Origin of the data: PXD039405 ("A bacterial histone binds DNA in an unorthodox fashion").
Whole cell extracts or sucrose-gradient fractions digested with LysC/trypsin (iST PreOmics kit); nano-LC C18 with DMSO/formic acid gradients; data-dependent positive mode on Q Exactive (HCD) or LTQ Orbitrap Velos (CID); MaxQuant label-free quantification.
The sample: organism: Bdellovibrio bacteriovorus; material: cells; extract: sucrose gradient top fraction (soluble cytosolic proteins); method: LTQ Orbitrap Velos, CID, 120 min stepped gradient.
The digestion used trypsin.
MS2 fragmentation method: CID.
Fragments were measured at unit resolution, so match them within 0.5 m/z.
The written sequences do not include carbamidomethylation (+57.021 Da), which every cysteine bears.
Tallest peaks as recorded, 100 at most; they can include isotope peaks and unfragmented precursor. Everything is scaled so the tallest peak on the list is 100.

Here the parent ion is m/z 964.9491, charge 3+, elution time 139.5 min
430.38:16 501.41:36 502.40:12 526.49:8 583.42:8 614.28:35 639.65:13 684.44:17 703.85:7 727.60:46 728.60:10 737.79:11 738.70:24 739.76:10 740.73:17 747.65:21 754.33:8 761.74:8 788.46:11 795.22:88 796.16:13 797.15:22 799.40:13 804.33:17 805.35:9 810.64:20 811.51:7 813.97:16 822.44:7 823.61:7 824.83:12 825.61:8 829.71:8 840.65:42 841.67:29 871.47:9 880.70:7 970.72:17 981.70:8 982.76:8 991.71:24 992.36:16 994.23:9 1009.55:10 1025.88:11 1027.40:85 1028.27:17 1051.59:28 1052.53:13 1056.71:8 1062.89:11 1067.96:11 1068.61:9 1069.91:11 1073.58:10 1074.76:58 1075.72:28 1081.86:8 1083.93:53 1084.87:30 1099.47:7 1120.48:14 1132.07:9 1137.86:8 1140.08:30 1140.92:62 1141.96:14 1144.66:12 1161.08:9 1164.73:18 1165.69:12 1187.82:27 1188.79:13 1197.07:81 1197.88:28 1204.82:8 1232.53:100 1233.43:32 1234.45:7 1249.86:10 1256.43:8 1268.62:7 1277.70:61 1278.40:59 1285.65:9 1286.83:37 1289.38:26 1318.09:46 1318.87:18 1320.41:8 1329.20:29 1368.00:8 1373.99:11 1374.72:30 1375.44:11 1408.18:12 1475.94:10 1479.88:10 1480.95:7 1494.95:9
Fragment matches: 430.38 y_4, 501.41 y_5 +A, 614.28 y_6 +I, 727.60 y_7 +I, 840.65 y_8 +L, 1074.76 y_10 +YA, 1187.82 y_11 +I, 1286.83 y_12 +V, 810.64 b_7, 1051.59 b_10 +GLA, 1164.73 b_11 +L, 703.85 b_13++ +IE, 747.65 b_14++ +S, 804.33 b_15++ +L, 991.71 b_18++ +VIY, 1027.40 b_19++ +A, 1083.93 b_20++ +L, 1197.07 b_22++ +II, 1232.53 b_23++ +A, 1373.99 b_26++ +LGL, 1056.71 y_10-H2O, 738.70 b_14-H2O++, 795.22 b_15-H2O++, 982.76 b_18-H2O++, 1277.70 y_24++ or b_12, 502.40 y_5 13C, 728.60 y_7 13C, 811.51 b_7 13C, 841.67 y_8 13C, 1052.53 b_10 13C, 1075.72 y_10 13C, 1165.69 b_11 13C, 1188.79 y_11 13C
ID: LLIPM(+15.99)ILGLALIESLVIYALIIALGLK
Reliability: highly likely, 90%
Molecular formula: C141H246N28O33S; Share of listed intensity explained: 52%; Bond coverage: 15 of 26; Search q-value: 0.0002; Organism: Bdellovibrio bacteriovorus; Residues the ladder does not order: L1-L7, G8-A10, I12-E13, L24-L26